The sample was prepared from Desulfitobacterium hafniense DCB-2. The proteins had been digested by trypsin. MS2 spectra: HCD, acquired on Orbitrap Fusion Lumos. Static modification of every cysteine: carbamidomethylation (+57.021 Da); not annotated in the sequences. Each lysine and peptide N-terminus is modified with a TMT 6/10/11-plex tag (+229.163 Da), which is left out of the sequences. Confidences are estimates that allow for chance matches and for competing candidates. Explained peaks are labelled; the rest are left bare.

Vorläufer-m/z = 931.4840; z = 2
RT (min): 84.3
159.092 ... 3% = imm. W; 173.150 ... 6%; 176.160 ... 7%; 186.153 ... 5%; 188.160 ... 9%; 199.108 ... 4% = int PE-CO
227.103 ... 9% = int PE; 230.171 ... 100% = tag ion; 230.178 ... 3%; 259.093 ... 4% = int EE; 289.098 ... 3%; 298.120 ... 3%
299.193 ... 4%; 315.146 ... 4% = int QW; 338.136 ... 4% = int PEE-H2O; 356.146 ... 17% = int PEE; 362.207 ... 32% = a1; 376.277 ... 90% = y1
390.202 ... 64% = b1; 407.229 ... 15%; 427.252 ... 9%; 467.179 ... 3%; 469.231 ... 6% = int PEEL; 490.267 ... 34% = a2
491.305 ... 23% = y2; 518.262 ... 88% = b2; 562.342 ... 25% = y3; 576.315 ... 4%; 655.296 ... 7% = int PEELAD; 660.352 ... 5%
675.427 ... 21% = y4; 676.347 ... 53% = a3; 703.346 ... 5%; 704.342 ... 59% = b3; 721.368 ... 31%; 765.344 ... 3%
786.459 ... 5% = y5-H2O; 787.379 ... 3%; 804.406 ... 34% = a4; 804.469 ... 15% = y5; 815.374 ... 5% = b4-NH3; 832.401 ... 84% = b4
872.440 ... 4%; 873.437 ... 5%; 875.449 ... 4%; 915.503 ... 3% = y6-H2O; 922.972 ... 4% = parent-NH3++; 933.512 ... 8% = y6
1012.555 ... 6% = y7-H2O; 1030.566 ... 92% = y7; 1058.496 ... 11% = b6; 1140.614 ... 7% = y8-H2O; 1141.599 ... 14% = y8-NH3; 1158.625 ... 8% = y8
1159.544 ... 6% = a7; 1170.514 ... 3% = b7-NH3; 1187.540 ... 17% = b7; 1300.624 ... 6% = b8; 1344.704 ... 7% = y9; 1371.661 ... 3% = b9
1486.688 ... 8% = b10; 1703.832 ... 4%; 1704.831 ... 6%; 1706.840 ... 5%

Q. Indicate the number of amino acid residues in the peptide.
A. The peptide has 11 residues.

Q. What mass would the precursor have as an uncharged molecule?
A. Neutral mass: 1860.953 Da; formula: (m/z − 1.00728) × 2.

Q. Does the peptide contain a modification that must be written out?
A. None.

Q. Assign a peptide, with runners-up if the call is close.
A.
1) CQWQPEELADK (prob. 99%)

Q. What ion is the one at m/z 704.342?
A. The signal at m/z 704.342 is annotated b3: the first 3 residues (CQW), charge 1+.

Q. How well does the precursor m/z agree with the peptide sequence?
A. Calculated m/z: 931.4796; error: +4.8 ppm.

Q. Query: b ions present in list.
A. b1, b2, b3, b4, b6, b7, b8, b9 and b10.